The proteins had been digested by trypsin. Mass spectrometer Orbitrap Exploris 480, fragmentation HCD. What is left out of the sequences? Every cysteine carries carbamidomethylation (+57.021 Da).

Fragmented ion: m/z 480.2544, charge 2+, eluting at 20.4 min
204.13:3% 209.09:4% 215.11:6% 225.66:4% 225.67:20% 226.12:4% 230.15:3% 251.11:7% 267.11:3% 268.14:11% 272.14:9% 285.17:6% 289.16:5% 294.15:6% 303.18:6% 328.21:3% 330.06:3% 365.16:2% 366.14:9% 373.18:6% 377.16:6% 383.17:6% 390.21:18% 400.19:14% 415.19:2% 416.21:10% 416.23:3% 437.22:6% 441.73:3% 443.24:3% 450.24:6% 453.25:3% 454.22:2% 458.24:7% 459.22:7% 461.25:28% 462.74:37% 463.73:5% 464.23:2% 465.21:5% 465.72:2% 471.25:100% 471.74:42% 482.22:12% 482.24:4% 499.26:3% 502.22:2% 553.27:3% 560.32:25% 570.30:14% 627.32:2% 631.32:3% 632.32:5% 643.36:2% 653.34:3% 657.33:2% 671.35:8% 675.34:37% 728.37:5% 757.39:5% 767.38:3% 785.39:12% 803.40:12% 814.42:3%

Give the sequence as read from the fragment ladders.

Precursor at m/z 480.2544 and 2+, hence neutral mass 958.494 Da.

y-ion series, C-terminus onward, starting at 19.018 (water plus a proton):
y? 289.16: +270.14 = perhaps N + R (order unknown)
y? 390.21: +101.05 = T
y? 461.25: +71.04 = A
y? 560.32: +99.07 = V
y? 675.34: +115.02 = D
Mass difference, last y ion to MH+: 284.16 = perhaps Q + R (order unknown)

b ladder (N-terminus first), start = proton (1.007):
b2 285.17: +284.16 = perhaps Q + R (order unknown)
b3 400.19: +115.02 = D
b4 499.26: +99.07 = V
b5 570.30: +71.04 = A
b6 671.35: +101.05 = T
b7 728.37: +57.02 = G
b8 785.39: +57.02 = G
From the final b ion to the whole peptide (MH+ minus water): 156.10 = R

The steps fix [284.16]DVATGGR, where a mass stands for residues that they leave open.

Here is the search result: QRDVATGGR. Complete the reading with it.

- QR: calculated 284.160, observed 284.16
Whole peptide: calculated 958.494 Da, measured 958.494.

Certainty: 99%
Fragment matches: 215.11 y2-NH3 | 268.14 b2-NH3 | 272.14 y3-NH3 | 285.17 b2 | 289.16 y3 | 373.18 y4-NH3 | 383.17 b3-NH3 | 390.21 y4 | 400.19 b3 | 416.23 y8^2 | 443.24 y5-H2O | 461.25 y5 | 471.25 precursor-H2O^2 | 471.74 precursor-NH3^2 | 482.24 b4-NH3 | 499.26 b4 | 553.27 b5-NH3 | 560.32 y6 | 570.30 b5 | 643.36 a6 | 653.34 b6-H2O | 657.33 y7-H2O | 671.35 b6 | 675.34 y7 | 728.37 b7 | 757.39 a8 | 767.38 b8-H2O | 785.39 b8 | 814.42 y8-NH3